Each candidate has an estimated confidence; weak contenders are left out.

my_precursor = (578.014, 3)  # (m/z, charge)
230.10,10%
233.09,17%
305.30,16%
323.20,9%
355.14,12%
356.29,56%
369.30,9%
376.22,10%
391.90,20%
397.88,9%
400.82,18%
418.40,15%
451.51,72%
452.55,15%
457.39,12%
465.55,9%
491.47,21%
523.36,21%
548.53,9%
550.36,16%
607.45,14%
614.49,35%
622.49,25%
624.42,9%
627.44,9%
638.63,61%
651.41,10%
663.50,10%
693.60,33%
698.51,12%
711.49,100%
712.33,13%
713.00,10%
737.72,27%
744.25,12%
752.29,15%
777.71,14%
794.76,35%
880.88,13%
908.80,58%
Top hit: [TMTpro]-SVFVGNLPYK[TMTpro]
Chance of being right: 0.99
Molecular formula: C70[13C]14H132N14[15N]4O20
Calculated monoisotopic mass: 1731.0216 Da
Intensity explained: 60%
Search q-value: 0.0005
Protein: RNA-binding protein 34 (Rbm34, Q8C5L7)
Organism: Mus musculus
Order not shown by the fragments: S1-V2
Peak annotations: 451.51 y1 | 614.49 y2 | 711.49 y3 | 356.29 y3^2 | 491.47 b2 | 638.63 b3 | 737.72 b4 | 794.76 b5 | 397.88 b5^2 | 908.80 b6 | 693.60 y3-H2O | 452.55 y1 iso1 | 712.33 y3 iso1

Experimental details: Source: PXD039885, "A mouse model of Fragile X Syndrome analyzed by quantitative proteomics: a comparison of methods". Origin (species): Mus musculus. Digestion protease: trypsin. Instrument: Orbitrap Eclipse; fragmentation: HCD. MS2 resolution: low (0.5 m/z tolerance).